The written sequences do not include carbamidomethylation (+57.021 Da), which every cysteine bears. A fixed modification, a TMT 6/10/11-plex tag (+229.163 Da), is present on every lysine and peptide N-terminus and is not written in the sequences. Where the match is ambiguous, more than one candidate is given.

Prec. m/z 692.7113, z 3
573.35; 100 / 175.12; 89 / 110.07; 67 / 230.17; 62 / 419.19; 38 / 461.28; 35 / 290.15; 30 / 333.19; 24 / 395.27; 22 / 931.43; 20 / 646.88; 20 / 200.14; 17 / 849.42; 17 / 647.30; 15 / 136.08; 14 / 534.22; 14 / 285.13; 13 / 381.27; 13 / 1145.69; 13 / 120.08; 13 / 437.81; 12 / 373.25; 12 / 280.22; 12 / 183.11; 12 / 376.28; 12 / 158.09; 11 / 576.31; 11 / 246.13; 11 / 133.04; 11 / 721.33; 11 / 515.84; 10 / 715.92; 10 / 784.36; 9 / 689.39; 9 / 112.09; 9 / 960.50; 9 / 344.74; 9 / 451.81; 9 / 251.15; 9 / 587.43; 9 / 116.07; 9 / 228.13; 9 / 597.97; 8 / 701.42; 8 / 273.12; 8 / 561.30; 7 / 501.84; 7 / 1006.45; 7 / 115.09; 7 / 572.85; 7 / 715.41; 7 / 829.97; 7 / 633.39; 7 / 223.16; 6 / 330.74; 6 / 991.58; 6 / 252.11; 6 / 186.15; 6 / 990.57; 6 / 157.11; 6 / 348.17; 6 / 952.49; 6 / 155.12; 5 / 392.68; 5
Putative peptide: KTTLQDFHLDEDR
Reliability: confident
Chemical formula: C85[13C]8H148N22[15N]2O29
Calculated monoisotopic mass: 2075.1053 Da
Precursor mass error: +3.3 ppm
Backbone bonds with an ion: 12 of 12
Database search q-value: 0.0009
Protein match: Pigment epithelium-derived factor (Serpinf1, P97298)
Protein positions: 224-236
Explained peaks:
imm H: 110.07
imm R-NH3: 112.09
imm F: 120.08
y1-H2O: 157.11
y1-NH3: 158.09
y1: 175.12
internal-HL-CO: 223.16
tag ion: 230.17
internal-HL: 251.15
y2-NH3: 273.12
internal-FH: 285.13
y2: 290.15
b2²⁺: 344.74
y6²⁺: 392.68
b3²⁺: 395.27
y3: 419.19
b4²⁺: 451.81
b5²⁺: 515.84
y4: 534.22
b6²⁺: 573.35
b1: 587.43
b7²⁺: 646.88
y5: 647.30
b8²⁺: 715.41
b8²⁺ iso1: 715.92
y6: 784.36
y7: 931.43
b6: 1145.69

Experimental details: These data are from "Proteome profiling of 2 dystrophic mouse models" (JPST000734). The analysed material came from Mus musculus. The sample: strain: C57BL/6 background; material: tibialis anterior muscle; health: mixed: healthy and Duchenne muscular dystrophy models; multiplexed genotypes: wild type, mdx, mdx52 (3 mice each); fraction: IEF fraction 66. For digestion, trypsin was used. The instrument was Q Exactive, and the fragmentation method was HCD.